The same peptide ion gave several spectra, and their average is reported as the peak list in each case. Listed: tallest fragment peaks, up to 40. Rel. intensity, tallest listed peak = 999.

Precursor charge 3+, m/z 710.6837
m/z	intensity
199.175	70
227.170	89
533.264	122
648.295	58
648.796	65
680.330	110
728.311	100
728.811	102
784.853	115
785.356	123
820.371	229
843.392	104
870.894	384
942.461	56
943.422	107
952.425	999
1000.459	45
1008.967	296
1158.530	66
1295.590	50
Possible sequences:
1. ILYTALC(+57.02)HTDVYFWEAK - 99%
Calculated mass: 2129.0292 Da | Intensity explained: 100% | Cleavages seen: 12 of 16 | Residues the ladder does not order: T9-D10, W14-K17
Labelled peaks:
533.264	y4
680.330	y5
843.392	y6
942.461	y7
1158.530	y9
1295.590	y10
648.295	y10 2+
728.311	y11 2+
784.853	y12 2+
820.371	y13 2+
870.894	y14 2+
952.425	y15 2+
1008.967	y16 2+
227.170	b2
943.422	y15-H2O 2+
1000.459	y16-NH3 2+
199.175	a2
648.796	y10 2+ iso1
728.811	y11 2+ iso1
785.356	y12 2+ iso1

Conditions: The sample is from Zea mays. For these spectra the fragmentation method was CID.